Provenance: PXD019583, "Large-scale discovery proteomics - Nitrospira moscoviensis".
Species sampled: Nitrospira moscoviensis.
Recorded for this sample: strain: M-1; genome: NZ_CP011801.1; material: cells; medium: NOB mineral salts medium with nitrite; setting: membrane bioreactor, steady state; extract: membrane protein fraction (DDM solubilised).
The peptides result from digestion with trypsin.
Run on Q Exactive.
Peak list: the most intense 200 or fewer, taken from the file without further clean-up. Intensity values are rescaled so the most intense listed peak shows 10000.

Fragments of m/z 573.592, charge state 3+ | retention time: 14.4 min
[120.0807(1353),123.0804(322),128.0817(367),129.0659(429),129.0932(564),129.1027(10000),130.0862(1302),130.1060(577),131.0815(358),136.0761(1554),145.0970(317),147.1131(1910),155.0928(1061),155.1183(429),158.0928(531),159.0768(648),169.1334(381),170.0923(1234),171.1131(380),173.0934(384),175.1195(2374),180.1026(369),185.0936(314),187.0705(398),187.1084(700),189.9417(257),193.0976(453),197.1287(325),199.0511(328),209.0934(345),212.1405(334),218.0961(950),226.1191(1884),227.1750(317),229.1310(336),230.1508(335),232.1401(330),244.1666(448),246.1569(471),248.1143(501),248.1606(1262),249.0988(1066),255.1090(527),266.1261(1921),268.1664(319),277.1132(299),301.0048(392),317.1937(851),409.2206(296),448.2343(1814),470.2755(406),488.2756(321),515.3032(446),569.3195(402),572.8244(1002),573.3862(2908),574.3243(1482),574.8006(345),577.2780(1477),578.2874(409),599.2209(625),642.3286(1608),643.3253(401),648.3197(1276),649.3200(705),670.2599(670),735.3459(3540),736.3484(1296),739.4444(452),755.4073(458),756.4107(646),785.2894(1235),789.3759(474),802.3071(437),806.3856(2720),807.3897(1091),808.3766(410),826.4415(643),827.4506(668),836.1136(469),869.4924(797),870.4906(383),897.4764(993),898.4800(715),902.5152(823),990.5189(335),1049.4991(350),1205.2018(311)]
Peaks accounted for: y1-NH3 at 158.0928, y1 at 175.1195, y2-NH3 at 229.1310, y2 at 246.1569, b2-H2O at 248.1143, b2-NH3 at 249.0988, b2 at 266.1261, y3 at 317.1937, y4 at 448.2343, y5 at 577.2780, b4 at 599.2209, y6 at 648.3197, y6 isotope at 649.3200, b5 at 670.2599, y7 at 735.3459, y7 isotope at 736.3484, b6 at 785.2894, y8 at 806.3856, y8 isotope at 807.3897, y10 at 1049.4991
Potential peptides:
* HQW(diox)DADKASAEMAAR, good
Modified residues: dioxidation on W3
Elemental formula: C70H107N23O26S
Calculated monoisotopic mass: 1717.7478 Da
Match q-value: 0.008
Protein's organism: Nitrospira moscoviensis